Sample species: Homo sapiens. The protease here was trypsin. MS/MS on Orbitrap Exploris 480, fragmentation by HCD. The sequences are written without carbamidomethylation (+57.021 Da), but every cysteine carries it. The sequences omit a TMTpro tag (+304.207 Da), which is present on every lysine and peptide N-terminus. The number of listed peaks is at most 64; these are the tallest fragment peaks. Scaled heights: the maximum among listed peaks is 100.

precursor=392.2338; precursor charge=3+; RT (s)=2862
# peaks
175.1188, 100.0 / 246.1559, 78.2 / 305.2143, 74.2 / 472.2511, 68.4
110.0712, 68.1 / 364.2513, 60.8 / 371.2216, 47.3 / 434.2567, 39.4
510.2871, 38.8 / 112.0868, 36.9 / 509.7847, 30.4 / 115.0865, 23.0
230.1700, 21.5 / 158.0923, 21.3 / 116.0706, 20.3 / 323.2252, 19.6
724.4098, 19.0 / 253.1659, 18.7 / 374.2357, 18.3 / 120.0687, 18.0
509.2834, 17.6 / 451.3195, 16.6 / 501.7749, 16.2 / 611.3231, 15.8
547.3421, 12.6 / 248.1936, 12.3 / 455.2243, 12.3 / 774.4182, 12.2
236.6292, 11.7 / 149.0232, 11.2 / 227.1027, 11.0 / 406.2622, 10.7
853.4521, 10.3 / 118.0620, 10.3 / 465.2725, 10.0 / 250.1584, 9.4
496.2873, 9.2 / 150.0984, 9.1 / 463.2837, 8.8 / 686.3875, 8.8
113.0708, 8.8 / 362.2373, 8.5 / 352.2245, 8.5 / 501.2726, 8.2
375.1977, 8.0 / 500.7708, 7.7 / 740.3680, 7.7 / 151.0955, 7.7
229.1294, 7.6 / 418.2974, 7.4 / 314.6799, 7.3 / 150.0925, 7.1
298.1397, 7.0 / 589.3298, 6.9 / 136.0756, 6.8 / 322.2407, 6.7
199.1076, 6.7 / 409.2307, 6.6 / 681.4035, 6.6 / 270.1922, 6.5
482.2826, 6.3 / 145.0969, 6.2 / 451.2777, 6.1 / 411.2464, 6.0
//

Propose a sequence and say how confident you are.
1. ELRPEAR (99%)

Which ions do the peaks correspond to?
y1: 175.1188
y2: 246.1559
intact tag: 305.2143
y4: 472.2511
y6 2+: 371.2216
b1: 434.2567
immonium R-NH3: 112.0868
y1-NH3: 158.0923
y6-NH3: 724.4098
y5-NH3: 611.3231
b2: 547.3421
y4-NH3: 455.2243
y4 2+: 236.6292
a1: 406.2622
b5 2+: 465.2725
internal LRPE: 496.2873
b3 2+: 352.2245
y3: 375.1977
y2-NH3: 229.1294
y5 2+: 314.6799
internal PEA: 298.1397

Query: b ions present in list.
b1, b2, b3 and b5.

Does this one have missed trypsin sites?
None present.

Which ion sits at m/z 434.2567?
The ion b1 gives the peak at m/z 434.2567; it corresponds to the first residue (E), charge 1+.

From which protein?
Aminopeptidase RNPEPL1 (RNPEPL1, Q9HAU8), residues 49 to 55; number of other genes with the same peptide: 1.